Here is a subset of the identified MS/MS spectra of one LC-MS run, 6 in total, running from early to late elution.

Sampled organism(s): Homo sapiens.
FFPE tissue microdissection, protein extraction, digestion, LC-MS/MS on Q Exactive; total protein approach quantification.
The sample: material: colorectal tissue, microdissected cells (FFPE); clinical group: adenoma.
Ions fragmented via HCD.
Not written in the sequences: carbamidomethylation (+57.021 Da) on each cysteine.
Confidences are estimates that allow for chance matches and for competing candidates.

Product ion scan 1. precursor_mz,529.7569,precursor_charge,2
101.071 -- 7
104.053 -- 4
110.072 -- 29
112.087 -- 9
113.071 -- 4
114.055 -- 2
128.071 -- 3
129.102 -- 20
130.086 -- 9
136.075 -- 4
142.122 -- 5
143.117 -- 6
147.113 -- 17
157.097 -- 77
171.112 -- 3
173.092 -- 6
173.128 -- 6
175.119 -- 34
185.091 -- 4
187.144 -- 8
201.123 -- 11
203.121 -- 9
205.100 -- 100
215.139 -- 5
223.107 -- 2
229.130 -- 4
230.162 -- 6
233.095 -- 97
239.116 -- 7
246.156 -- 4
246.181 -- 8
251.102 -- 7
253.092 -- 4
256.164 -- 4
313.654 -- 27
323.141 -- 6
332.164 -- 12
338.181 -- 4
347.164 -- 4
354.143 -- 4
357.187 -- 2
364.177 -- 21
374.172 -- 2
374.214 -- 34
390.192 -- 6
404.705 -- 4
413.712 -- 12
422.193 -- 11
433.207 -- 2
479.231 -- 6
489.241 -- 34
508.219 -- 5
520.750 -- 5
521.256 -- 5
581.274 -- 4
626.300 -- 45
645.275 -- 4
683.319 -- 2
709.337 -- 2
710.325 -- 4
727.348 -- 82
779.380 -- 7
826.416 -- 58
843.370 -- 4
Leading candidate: TMVTHDQAR, probability 0.99
PTMs: none
Molecular formula: C42H71N15O15S
Precursor error: +1.7 ppm
Taxon: Homo sapiens
Residues the ladder does not order: none
Identified fragments:
- 175.12: y1
- 246.16: y2
- 374.21: y3
- 489.24: y4
- 626.30: y5
- 313.65: y5(2+)
- 727.35: y6
- 364.18: y6(2+)
- 826.42: y7
- 413.71: y7(2+)
- 479.23: y8(2+)
- 233.10: b2
- 332.16: b3
- 433.21: b4
- 229.13: y2-NH3
- 357.19: y3-NH3
- 709.34: y6-H2O
- 710.33: y6-NH3
- 404.71: y7-H2O(2+)
- 205.10: a2
- 520.75: precursor-H2O(2+)
- 173.13: internal VT-CO
- 201.12: internal VT
- 253.09: internal HD
- 338.18: internal VTH
- 354.14: internal THD
- 101.07: imm(Q)
- 104.05: imm(M)
- 110.07: imm(H)
- 112.09: imm(R-NH3)
- 521.26: precursor-H2O(2+) isotope

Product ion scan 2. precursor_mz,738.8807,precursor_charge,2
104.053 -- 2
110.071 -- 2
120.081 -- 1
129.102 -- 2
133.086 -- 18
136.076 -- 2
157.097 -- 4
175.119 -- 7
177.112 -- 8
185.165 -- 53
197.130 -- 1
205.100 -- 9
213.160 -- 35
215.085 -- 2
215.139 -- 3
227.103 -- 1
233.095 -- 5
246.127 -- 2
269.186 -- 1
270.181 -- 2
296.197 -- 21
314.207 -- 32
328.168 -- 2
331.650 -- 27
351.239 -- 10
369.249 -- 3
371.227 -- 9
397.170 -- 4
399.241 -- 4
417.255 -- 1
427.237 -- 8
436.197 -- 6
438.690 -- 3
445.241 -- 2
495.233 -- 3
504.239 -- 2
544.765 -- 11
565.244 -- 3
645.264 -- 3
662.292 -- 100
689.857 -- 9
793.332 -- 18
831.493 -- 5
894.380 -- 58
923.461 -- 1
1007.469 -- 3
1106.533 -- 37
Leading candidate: Q[+0.9840]LKVLTMPETCR, probability 0.99
PTMs: deamidation on Q1
Molecular formula: C62H109N17O20S2
Precursor error: -0.5 ppm
Taxon: Homo sapiens
Residues the ladder does not order: Q1-K3, T10-C11
Identified fragments:
- 175.12: y1
- 436.20: y3
- 565.24: y4
- 662.29: y5
- 793.33: y6
- 397.17: y6(2+)
- 894.38: y7
- 1007.47: y8
- 504.24: y8(2+)
- 1106.53: y9
- 371.23: b3
- 645.26: y5-NH3
- 438.69: y7-H2O(2+)
- 495.23: y8-H2O(2+)
- 544.77: y9-H2O(2+)
- 215.14: a2
- 185.17: internal VL-CO
- 205.10: internal TM-CO
- 213.16: internal VL
- 215.09: internal TM-H2O
- 227.10: internal PE
- 233.10: internal TM
- 296.20: internal VLT-H2O
- 314.21: internal VLT
- 104.05: imm(M)

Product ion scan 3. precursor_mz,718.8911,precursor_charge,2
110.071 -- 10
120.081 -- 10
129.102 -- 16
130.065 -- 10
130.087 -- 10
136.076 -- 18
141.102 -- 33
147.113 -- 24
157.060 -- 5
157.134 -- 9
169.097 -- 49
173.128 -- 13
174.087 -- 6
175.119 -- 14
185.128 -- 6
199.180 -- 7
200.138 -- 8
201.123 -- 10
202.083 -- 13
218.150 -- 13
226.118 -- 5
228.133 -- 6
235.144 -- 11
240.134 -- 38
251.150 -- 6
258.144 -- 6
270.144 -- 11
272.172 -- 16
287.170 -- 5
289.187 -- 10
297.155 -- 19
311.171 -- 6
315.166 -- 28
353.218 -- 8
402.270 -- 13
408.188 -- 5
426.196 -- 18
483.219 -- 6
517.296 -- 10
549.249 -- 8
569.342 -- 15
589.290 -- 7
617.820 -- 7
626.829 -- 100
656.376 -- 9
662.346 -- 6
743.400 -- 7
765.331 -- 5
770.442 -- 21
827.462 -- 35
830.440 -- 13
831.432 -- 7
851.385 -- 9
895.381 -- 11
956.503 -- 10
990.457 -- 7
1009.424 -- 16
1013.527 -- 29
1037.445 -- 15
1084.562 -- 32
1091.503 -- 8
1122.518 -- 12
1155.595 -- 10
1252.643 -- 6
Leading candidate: LAPAAGEGPGVDLAAK, probability 0.99
PTMs: none
Molecular formula: C63H105N17O21
Precursor error: +0.4 ppm
Taxon: Homo sapiens
Residues the ladder does not order: P9-V11
Identified fragments:
- 147.11: y1
- 218.15: y2
- 289.19: y3
- 402.27: y4
- 517.30: y5
- 770.44: y8
- 827.46: y9
- 956.50: y10
- 1013.53: y11
- 1084.56: y12
- 1155.60: y13
- 1252.64: y14
- 626.83: y14(2+)
- 662.35: y15(2+)
- 185.13: b2
- 353.22: b4
- 129.10: y1-H2O
- 130.09: y1-NH3
- 200.14: y2-H2O
- 201.12: y2-NH3
- 617.82: y14-H2O(2+)
- 157.13: a2
- 141.10: internal AP-CO
- 169.10: internal AP
- 240.13: internal APA
- 297.16: internal PAAG
- 311.17: internal APAA
- 426.20: internal PAAGE
- 483.22: internal PAAGEG

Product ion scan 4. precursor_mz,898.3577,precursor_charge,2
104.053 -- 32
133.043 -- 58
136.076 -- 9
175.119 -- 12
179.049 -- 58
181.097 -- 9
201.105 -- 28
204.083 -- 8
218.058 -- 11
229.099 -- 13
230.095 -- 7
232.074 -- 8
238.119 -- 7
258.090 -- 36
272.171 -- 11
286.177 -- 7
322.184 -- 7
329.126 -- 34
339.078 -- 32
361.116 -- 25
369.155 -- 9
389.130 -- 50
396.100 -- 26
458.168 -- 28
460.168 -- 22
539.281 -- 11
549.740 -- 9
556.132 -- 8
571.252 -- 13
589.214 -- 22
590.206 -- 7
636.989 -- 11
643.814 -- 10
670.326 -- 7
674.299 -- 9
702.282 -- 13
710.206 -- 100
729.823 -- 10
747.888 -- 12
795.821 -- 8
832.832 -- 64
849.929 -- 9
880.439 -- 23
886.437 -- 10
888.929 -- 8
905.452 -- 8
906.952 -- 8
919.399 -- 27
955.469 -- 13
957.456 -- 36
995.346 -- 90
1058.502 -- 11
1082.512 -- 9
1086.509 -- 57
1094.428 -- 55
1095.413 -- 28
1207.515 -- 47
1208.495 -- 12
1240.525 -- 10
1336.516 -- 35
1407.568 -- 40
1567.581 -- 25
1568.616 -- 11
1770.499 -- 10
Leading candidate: MPCAELVREPGCGCC, probability 0.99
PTMs: only the fixed ones
Molecular formula: C69H114N22O24S5
Precursor error: +1.6 ppm
Taxon: Homo sapiens
Residues the ladder does not order: P10-G11
Identified fragments:
- 179.05: y1
- 339.08: y2
- 396.10: y3
- 556.13: y4
- 710.21: y6
- 995.35: y8
- 1094.43: y9
- 1207.52: y10
- 1407.57: y12
- 1567.58: y13
- 832.83: y14(2+)
- 229.10: b2
- 389.13: b3
- 460.17: b4
- 589.21: b5
- 702.28: b6
- 957.46: b8
- 1086.51: b9
- 201.11: a2
- 674.30: a6
- 218.06: internal GC
- 230.10: internal PC-CO
- 232.07: internal CA
- 258.09: internal PC
- 329.13: internal PCA
- 361.12: internal CAE
- 458.17: internal PCAE
- 571.25: internal PCAEL
- 670.33: internal PCAELV
- 104.05: imm(M)
- 133.04: imm(C(cam))

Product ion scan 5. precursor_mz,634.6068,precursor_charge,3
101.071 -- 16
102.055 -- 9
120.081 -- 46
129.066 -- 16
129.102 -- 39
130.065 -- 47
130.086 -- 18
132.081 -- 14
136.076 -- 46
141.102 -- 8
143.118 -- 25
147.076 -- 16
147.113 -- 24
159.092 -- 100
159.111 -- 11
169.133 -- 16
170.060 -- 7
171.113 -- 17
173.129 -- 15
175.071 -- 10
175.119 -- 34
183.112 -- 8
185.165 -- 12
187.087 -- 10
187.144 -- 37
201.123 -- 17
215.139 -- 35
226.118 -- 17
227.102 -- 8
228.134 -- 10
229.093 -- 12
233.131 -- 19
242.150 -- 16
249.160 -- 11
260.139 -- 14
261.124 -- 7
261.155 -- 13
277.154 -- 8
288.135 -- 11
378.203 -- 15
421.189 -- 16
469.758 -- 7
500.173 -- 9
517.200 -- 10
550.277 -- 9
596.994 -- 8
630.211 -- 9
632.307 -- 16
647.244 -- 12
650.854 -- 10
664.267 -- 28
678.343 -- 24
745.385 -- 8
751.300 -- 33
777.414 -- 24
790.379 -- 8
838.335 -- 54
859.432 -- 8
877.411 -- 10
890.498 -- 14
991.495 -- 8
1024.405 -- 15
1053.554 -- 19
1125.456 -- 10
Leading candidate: SSNNNFLTWSSNECNK, probability 0.99
PTMs: only the fixed ones
Molecular formula: C78H116N24O30S
Precursor error: -1.3 ppm
Taxon: Homo sapiens
Residues the ladder does not order: S11-E13
Identified fragments:
- 147.11: y1
- 261.16: y2
- 421.19: y3
- 751.30: y6
- 838.34: y7
- 1024.41: y8
- 1125.46: y9
- 175.07: b2
- 517.20: b5
- 664.27: b6
- 129.10: y1-H2O
- 130.09: y1-NH3
- 500.17: b5-NH3
- 647.24: b6-NH3
- 147.08: a2
- 102.06: imm(E)
- 120.08: imm(F)
- 159.09: imm(W)

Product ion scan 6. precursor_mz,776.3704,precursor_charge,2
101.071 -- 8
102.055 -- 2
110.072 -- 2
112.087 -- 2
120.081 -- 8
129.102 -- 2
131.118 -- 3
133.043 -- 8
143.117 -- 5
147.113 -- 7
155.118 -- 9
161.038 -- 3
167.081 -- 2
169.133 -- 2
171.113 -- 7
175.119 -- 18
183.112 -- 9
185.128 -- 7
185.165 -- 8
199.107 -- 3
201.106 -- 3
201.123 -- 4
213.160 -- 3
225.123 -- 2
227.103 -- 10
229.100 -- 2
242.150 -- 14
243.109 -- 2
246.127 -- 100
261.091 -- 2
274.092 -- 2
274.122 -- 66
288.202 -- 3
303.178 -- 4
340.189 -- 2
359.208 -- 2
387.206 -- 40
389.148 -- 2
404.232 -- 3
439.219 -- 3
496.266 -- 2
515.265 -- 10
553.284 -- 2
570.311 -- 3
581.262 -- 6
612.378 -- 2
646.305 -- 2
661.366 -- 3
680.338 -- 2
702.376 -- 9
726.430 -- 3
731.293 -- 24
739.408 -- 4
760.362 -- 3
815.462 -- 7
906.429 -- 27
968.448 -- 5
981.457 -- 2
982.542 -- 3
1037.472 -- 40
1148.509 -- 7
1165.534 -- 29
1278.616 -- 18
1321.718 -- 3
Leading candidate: CLLQMEPVNYER, probability 0.99
PTMs: only the fixed ones
Molecular formula: C66H106N18O21S2
Precursor error: +2.6 ppm
Taxon: Homo sapiens
Residues the ladder does not order: C1-L2, E6-P7, N9-E11
Identified fragments:
- 175.12: y1
- 581.26: y4
- 680.34: y5
- 906.43: y7
- 1037.47: y8
- 1165.53: y9
- 1278.62: y10
- 274.12: b2
- 387.21: b3
- 515.27: b4
- 646.31: b5
- 760.36: y6-NH3
- 1148.51: y9-NH3
- 133.04: a1
- 246.13: a2
- 359.21: a3
- 199.11: internal EP-CO
- 227.10: internal EP
- 242.15: internal LQ
- 261.09: internal ME
- 389.15: internal QME
- 101.07: imm(Q)
- 102.06: imm(E)
- 112.09: imm(R-NH3)